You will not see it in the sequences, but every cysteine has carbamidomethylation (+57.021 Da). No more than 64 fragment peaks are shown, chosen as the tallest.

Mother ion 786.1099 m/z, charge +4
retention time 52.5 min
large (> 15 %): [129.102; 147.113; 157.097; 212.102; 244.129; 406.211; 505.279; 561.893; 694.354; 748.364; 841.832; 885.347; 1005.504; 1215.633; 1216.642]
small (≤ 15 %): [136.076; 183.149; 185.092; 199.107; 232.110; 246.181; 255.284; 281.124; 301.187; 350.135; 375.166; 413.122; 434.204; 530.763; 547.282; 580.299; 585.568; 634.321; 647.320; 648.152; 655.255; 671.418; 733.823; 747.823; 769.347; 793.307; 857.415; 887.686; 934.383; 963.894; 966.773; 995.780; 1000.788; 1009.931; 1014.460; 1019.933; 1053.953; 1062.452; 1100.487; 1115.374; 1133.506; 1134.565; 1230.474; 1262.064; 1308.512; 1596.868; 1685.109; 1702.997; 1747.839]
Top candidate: GVSPNYPRPCQPCHCDPIGSLNEVCVK picked at isotope +1 (good)
Molecular formula: C131H206N40O42S4; Theoretical neutral mass: 3139.4096 Da; Intensity explained: 48%
Fragment ions:
129.102	a2
157.097	b2
406.211	y3
1005.504	y9
1216.642	y11 iso1
1215.633	y11
748.364	y6
505.279	y4
212.102	internal-PN
147.113	y1
244.129	b3
634.321	y5
185.092	internal-SP
136.076	Imm-Y
246.181	y2
375.166	internal-PNY
1262.064	y21++
413.122	internal-HCD

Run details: The sample under study is from Homo sapiens. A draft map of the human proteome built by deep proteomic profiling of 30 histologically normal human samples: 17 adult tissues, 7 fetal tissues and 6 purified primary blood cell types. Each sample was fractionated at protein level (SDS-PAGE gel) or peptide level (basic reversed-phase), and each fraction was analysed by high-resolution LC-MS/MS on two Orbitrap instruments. The sample: clinical group: histologically normal; time: adult; material: pancreas; extract: basic reversed-phase peptide fractionation; method: basic reversed-phase fractionation, LTQ Orbitrap Elite; fraction: 10. The proteins had been digested by trypsin. Which fragmentation method? HCD.